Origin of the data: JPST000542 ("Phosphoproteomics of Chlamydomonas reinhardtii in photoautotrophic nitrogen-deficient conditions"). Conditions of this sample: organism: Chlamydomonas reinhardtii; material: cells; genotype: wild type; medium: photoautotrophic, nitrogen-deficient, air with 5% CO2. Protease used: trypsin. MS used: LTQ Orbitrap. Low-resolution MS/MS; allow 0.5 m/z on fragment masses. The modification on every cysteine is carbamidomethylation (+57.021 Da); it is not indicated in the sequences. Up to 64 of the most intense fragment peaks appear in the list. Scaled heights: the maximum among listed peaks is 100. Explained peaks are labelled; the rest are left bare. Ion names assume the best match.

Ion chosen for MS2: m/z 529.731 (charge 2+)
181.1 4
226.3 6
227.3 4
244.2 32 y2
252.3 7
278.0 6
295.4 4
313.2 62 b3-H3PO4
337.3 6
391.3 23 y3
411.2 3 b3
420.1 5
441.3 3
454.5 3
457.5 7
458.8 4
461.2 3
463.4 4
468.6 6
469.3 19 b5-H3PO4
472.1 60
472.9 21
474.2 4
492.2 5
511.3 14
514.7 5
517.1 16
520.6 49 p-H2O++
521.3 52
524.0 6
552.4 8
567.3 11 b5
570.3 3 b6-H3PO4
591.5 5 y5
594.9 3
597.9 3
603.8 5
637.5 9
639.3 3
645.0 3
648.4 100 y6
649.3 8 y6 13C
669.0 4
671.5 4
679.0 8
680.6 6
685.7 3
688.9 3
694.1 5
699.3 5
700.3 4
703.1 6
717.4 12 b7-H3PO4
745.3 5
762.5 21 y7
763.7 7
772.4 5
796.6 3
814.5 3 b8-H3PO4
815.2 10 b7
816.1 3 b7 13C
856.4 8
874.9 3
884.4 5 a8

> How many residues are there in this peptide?
Number of residues: 9.

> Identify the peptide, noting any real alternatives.
- S[Phospho]ENGVTFPK 99%

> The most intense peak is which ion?
At m/z 648.4 the ion is y6, which denotes the last 6 residues (GVTFPK), charge 1+.

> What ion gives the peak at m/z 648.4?
That's y6 at m/z 648.4, in other words the last 6 residues (GVTFPK), charge 1+.